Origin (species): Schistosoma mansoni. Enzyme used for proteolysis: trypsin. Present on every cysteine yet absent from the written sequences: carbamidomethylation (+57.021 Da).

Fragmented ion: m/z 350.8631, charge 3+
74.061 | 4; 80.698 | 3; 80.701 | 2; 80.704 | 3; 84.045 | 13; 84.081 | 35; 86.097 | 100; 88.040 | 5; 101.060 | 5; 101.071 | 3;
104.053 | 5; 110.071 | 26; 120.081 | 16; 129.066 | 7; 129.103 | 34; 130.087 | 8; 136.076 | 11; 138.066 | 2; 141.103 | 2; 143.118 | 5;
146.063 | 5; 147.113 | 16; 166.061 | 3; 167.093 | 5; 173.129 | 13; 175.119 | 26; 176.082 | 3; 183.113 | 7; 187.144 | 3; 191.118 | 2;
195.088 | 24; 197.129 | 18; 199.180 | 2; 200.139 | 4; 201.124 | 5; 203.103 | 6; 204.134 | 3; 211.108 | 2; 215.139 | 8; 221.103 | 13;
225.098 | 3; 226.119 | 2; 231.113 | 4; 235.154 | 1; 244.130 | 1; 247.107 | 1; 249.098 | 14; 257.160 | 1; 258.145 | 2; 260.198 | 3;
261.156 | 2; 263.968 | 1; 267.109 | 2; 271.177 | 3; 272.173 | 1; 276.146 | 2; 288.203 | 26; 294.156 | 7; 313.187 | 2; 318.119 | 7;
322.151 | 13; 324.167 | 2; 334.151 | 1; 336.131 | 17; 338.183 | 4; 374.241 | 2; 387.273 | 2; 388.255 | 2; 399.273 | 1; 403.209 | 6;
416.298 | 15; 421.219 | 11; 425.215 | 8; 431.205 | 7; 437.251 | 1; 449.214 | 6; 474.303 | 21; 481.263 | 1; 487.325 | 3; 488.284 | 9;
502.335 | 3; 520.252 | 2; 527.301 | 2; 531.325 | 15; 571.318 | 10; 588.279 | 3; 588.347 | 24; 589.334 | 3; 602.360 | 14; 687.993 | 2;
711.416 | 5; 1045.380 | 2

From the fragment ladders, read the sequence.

For the precursor at m/z 350.8631 in charge state 3+, the neutral mass is 1049.567 Da.

y-ion ladder, read starting at the C-terminus, from H2O plus a proton (19.018):
y1 175.119: +156.101 = R
y2 288.203: +113.084 = L/I
y3 416.298: +128.095 = K
y4 531.325: +115.027 = D
y5 602.360: +71.035 = A
Gap from the last y ion to MH+: 448.21 = a stretch that the mass alone does not identify

Start at 1.007 (a proton) and follow the b series from the N-terminus:
b2 249.098: +248.091 = a gap consistent with M(+15.99) + T
b3 336.131: +87.033 = S
b4 449.214: +113.083 = L/I
b5 520.252: +71.038 = A

Reading, N- to C-terminus: [248.091]SLADKLR (unresolved stretches are given as masses). Any L could be I.

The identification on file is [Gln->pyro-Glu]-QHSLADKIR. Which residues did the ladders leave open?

[Gln->pyro-Glu]-QH accounts for the 248.091 gap (calc. 248.091).
Total: 1049.562 Da calculated, 1049.567 Da from the precursor.

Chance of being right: 0.99
Ions assigned:
  84.045 a1
  84.081 imm K-NH3
  86.097 imm L/I
  88.040 imm D
  101.071 imm Q
  110.071 imm H
  173.129 SL-CO internal
  175.119 y1
  183.113 SL-H2O internal
  200.139 y3-NH3²⁺
  201.124 SL internal
  221.103 a2
  225.098 HS internal
  244.130 DK internal
  249.098 b2
  257.160 y4-H2O²⁺
  271.177 y2-NH3
  288.203 y2
  318.119 b3-H2O
  336.131 b3
  338.183 HSL internal
  399.273 y3-NH3
  416.298 y3
  421.219 a4
  431.205 b4-H2O
  449.214 b4
  520.252 b5
  531.325 y4
  602.360 y5